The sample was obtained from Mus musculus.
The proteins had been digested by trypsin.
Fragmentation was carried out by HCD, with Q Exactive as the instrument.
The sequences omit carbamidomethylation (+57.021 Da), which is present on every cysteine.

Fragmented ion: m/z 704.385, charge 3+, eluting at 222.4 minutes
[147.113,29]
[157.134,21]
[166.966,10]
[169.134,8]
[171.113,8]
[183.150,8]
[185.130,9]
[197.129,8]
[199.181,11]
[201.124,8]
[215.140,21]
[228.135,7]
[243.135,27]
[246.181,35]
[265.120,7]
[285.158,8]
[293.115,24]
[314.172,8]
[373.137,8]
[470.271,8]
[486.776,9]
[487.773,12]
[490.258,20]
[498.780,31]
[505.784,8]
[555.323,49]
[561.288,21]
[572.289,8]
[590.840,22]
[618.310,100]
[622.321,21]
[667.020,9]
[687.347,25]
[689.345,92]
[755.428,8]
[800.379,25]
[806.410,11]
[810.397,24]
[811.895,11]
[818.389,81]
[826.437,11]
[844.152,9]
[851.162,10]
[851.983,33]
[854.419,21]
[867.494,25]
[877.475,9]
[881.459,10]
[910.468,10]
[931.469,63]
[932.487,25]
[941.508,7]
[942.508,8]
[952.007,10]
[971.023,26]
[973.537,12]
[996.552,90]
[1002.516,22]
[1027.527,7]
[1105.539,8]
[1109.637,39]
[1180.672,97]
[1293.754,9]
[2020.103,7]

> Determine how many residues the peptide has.
It contains 20 residues.

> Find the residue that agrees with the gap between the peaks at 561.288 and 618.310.
The observed gap, 57.022, agrees with the residue mass of glycine (G), 57.021.

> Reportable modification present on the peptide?
The answer is no.

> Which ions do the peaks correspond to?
{"y1": 147.113, "int AL-CO": 157.134, "b2": 171.113, "int AL": 185.130, "int LE-CO": 215.140, "int NL": 228.135, "int LE": 243.135, "y2": 246.181, "b3": 285.158, "int ALE": 314.172, "int GAED": 373.137, "int LERA": 470.271, "y4": 490.258, "b9++": 498.780, "b10++": 555.323, "y5": 561.288, "b11++": 590.840, "y6": 618.310, "y7": 689.345, "y8-H2O": 800.379, "y8": 818.389, "b8": 867.494, "y9": 931.469, "y18++": 971.023, "b9": 996.552, "y10": 1002.516, "b10": 1109.637, "b11": 1180.672, "b12": 1293.754}

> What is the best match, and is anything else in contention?
AVNLERALELAIEAGAEDVK (0.99)